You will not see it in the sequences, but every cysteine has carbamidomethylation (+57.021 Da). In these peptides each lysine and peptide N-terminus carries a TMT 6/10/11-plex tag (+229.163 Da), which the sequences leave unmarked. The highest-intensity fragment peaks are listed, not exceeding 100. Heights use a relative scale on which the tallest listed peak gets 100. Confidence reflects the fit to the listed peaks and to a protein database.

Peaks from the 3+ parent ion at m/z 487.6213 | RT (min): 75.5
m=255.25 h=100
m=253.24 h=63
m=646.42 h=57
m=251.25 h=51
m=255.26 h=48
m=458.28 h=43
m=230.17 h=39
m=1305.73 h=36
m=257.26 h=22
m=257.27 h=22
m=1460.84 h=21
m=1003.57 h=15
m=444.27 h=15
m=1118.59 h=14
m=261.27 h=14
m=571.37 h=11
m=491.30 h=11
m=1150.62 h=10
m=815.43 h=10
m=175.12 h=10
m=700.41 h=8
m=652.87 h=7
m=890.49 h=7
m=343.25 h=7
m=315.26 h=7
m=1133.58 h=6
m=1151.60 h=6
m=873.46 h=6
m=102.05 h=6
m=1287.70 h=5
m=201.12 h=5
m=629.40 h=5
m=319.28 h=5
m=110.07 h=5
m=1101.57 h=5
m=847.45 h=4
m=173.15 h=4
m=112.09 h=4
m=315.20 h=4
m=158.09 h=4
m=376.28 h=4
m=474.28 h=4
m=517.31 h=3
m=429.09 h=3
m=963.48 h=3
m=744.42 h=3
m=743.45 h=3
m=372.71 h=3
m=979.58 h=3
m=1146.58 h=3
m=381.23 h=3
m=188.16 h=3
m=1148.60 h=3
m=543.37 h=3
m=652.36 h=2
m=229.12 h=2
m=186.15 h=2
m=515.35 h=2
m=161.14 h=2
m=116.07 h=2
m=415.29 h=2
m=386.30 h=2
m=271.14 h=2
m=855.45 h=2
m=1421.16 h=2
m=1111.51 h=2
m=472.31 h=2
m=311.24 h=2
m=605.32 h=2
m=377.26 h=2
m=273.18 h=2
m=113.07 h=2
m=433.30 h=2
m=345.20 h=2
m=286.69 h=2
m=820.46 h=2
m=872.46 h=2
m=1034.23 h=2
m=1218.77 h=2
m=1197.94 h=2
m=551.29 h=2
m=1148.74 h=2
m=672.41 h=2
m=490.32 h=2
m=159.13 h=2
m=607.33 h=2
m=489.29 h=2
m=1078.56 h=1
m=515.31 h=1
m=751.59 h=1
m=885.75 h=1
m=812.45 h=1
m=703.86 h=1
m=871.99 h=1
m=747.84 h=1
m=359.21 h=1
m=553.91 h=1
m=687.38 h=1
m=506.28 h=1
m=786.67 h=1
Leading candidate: IDIEDGGKR
Confidence: 0.99
PTMs: only the fixed ones
Molecular formula: C57[13C]8H111N15[15N]2O20
Theoretical neutral mass: 1459.8400 Da
Bonds covered: 7 of 8
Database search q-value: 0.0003
Peak labels: 646.42 -> y4 | 458.28 -> b2 | 230.17 -> tag ion | 1460.84 -> precursor | 1003.57 -> y7 | 1118.59 -> y8 | 571.37 -> b3 | 815.43 -> b5 | 175.12 -> y1 | 700.41 -> b4 | 890.49 -> y6 | 343.25 -> b1 | 315.26 -> a1 | 873.46 -> y6-NH3 | 102.05 -> immonium E | 629.40 -> y4-NH3 | 1101.57 -> y8-NH3 | 112.09 -> immonium R-NH3 | 315.20 -> y4-NH3^2 | 158.09 -> y1-NH3 | 744.42 -> y5-NH3 | 372.71 -> y5-NH3^2 | 381.23 -> y5^2 | 543.37 -> a3 | 515.35 -> y2-NH3 | 472.31 -> internal GGK | 286.69 -> y3-NH3^2 | 872.46 -> b6 | 551.29 -> y8-NH3^2 | 672.41 -> a4

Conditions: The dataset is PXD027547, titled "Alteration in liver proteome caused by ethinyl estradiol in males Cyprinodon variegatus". The sample material stems from Cyprinodon variegatus. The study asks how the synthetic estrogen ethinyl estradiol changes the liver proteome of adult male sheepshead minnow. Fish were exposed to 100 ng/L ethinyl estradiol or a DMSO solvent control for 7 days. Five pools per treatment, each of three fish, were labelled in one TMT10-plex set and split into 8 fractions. Enzyme used for proteolysis: trypsin. Tandem mass spectra were obtained on LTQ Orbitrap Elite.